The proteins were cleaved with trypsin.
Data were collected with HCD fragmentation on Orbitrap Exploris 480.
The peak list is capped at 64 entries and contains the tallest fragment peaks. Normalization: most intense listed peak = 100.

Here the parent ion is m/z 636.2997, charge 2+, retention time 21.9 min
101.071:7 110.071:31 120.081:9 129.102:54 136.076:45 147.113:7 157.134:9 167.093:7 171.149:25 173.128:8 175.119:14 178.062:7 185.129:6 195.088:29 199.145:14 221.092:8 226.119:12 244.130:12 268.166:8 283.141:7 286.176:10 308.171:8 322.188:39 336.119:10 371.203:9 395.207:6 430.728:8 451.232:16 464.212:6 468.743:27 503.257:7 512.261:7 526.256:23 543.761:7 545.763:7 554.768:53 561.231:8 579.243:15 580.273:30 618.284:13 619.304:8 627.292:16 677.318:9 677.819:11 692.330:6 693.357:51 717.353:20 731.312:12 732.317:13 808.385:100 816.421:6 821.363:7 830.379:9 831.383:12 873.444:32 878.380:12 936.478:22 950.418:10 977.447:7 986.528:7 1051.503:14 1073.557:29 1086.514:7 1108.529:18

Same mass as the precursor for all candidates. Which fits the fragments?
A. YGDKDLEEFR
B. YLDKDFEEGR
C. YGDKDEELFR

Option A. Ion types: b and y; matched: 19 for A, 3 for B and 15 for C.

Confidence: 0.99
Assigned peaks: y6+ (808.385); y9++ (554.768); y5+ (693.357); immonium Y (136.076); y2+ (322.188); y4+ (580.273); y7++ (468.743); y8++ (526.256); y7+ (936.478); y9+ (1108.529); precursor-H2O++ (627.292); y3+ (451.232); b5+ (579.243); y1+ (175.119); y8+ (1051.503); internal DK (244.130); b3+ (336.119); b8+ (950.418); immonium F (120.081); b5-H2O+ (561.231); b2+ (221.092); b7+ (821.363); y9-H2O++ (545.763); b4+ (464.212); b6+ (692.330)
Looks chimeric with: VVSLGVVDNQNK (2+, m/z 636.35): y1+ (147.113); b2+ (199.145); b3+ (286.176); y4+ (503.257); y5+ (618.284); y6+ (717.353); y7+ (816.421); y8+ (873.444); y9+ (986.528); y10+ (1073.557)